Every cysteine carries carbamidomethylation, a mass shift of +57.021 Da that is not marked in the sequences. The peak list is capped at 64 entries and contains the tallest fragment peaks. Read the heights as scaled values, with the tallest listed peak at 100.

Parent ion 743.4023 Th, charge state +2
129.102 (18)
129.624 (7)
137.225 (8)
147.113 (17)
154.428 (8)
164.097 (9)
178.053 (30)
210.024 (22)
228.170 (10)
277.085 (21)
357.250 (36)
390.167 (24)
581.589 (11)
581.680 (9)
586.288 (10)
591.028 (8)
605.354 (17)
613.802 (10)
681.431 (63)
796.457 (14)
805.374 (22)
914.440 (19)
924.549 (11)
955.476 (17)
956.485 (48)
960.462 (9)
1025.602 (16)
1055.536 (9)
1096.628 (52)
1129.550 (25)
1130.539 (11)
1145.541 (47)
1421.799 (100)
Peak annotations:
ion	m/z
y1	147.113
y3	357.250
y6	681.431
y7	796.457
y8	924.549
y9	1025.602
y10	1096.628
y11^2+	605.354
b2	277.085
b3	390.167
b7	805.374
b10	1129.550
b11^2+	613.802
y1-H2O	129.102
Peptide call: M[Oxidation]EIATKDPLNPIK - very strong
Modifications: oxidation on M1
Elemental formula: C65H112N16O21S
Mass error: -0.6 ppm
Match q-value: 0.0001
Source protein: Inorganic pyrophosphatase (Ppa1, Q9D819)
Species: Mus musculus
Measured neutral mass: 1484.790 Da
Residues the ladder does not order: M1-E2, P8-N10

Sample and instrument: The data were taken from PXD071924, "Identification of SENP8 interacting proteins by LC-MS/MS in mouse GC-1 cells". Taxonomy: Mus musculus. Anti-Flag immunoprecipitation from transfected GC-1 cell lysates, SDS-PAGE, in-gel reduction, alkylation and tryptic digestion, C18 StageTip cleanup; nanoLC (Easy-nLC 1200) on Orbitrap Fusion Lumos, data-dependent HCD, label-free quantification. The sample: strain: GC-1 spermatogonial cell line; material: cell lysate; genotype: Flag-SENP8 overexpression; extract: anti-Flag immunoprecipitation, in-gel digest. Protease: trypsin. MS used: Orbitrap Fusion Lumos. Processing: isotope clusters collapsed and converted to charge 1; other peaks left as measured.